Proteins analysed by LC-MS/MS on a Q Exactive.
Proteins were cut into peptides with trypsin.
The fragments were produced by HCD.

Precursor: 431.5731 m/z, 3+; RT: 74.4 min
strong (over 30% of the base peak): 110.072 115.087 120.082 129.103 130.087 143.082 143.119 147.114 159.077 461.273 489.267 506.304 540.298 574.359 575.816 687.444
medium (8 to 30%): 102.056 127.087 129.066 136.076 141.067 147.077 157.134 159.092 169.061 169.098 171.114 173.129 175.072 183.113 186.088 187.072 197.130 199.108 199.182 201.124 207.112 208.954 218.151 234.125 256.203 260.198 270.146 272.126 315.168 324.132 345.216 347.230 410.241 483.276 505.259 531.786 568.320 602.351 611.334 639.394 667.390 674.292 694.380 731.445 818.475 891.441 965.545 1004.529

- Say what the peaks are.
  147.11 y1; 260.20 y2; 731.45 y6; 818.48 y7; 965.55 y8; 483.28 y8^2; 540.30 y9^2; 575.82 y10^2; 611.33 y11^2; 143.08 b2; 129.10 y1-H2O; 130.09 y1-NH3; 531.79 y9-NH3^2; 115.09 a2; 120.08 imm(F)

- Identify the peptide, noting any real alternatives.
  AAANFSDRSLLK
Confidence: 99%